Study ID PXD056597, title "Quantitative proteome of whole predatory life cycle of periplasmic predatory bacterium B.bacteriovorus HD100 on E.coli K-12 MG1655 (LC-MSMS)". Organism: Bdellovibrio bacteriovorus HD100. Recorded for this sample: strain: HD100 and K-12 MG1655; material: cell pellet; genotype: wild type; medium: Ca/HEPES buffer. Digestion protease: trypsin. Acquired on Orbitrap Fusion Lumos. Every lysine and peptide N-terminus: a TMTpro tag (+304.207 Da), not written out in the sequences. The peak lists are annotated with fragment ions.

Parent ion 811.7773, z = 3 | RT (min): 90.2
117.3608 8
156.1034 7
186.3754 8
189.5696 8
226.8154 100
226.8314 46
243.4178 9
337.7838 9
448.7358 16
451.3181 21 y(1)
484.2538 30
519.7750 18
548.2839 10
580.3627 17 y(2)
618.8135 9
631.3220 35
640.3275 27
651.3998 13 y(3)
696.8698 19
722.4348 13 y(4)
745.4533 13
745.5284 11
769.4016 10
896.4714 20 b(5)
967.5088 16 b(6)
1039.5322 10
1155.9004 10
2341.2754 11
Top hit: YDEALAAGTTLVAMAAEK
P(correct): 0.90
Other candidates: none found
Mods: only the fixed ones; Intensity explained: 19%; Bonds covered: 6 of 17; Protein: SMC-Scp complex subunit ScpB (Bd1977, Q6MLN0); Residues: 366-383; Taxon: Bdellovibrio bacteriovorus; Measured neutral mass: 2432.310 Da; Order not shown by the fragments: Y1-L5, A7-M14